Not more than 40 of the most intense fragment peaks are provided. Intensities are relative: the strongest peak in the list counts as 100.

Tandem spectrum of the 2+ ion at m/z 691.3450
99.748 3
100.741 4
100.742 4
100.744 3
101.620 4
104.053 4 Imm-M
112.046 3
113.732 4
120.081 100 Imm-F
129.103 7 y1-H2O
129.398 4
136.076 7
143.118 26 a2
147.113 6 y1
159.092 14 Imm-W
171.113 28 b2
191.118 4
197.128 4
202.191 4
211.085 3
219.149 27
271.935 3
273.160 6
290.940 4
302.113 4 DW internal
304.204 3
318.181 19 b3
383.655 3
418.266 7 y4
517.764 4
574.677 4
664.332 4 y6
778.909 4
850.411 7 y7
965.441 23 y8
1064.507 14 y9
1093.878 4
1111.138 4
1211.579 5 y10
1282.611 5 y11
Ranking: {"VAFVDWMN(+0.98)SALK": "very high"}
Formula: C64H96N14O18S
Calculated mass: 1380.6748 Da
Intensity explained: 70%
Cleavages seen: 8 of 11
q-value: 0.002

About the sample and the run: The digestion used trypsin. Instrument = Q Exactive.